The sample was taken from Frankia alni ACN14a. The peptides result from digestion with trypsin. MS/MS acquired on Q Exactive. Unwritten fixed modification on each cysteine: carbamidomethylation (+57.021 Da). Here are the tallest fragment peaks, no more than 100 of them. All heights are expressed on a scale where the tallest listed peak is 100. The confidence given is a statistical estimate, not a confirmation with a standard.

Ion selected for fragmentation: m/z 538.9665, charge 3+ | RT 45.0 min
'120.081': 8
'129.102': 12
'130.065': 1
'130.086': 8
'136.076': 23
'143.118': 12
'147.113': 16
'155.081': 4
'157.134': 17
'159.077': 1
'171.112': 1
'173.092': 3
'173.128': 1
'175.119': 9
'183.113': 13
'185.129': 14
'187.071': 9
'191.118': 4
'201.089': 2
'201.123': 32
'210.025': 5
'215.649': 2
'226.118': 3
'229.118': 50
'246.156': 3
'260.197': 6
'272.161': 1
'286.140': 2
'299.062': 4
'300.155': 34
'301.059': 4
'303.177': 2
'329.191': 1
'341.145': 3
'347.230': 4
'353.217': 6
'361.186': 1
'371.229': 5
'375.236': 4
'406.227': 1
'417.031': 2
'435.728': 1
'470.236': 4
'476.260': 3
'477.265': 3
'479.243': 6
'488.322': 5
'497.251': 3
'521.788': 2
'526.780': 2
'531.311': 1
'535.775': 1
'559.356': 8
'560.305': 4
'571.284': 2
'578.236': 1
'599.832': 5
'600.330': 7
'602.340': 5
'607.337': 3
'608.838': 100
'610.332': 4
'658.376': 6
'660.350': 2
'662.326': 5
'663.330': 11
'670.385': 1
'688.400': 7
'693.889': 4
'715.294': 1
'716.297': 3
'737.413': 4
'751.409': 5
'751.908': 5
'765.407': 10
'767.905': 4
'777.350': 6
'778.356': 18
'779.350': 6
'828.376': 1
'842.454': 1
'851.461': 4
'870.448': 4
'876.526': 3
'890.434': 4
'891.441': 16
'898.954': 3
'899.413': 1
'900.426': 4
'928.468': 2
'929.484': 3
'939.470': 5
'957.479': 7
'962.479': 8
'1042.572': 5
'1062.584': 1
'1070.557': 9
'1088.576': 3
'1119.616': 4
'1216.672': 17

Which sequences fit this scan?
LDAVPGADRLPYSLK [99%]

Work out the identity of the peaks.
129.102 is y1-H2O; 130.086 is y1-NH3; 136.076 is immonium Y; 143.118 is int. AV-CO; 147.113 is y1; 155.081 is int. PG; 159.077 is int. DA-CO; 171.112 is int. AV; 187.071 is int. DA; 201.123 is a2; 226.118 is int. PGA; 229.118 is b2; 260.197 is y2; 272.161 is a3; 286.140 is int. DAV; 300.155 is b3; 341.145 is int. PGAD; 347.230 is y3; 560.305 is y10²⁺; 599.832 is y11-H2O²⁺; 600.330 is y11-NH3²⁺; 607.337 is y5; 608.838 is y11²⁺; 610.332 is int. PGADRL; 658.376 is y12²⁺; 693.889 is y13²⁺; 751.409 is y14²⁺; 751.908 is y14²⁺ iso1; 876.526 is y7; 1062.584 is y9; 1088.576 is b11-NH3; 1119.616 is y10; 1216.672 is y11
Likely interfering peptide: LALDGEFGPR (2+, m/z 537.78): 175.119 is y1; 185.129 is b2; 329.191 is y3; 476.260 is y4; 662.326 is y6; 777.350 is y7; 890.434 is y8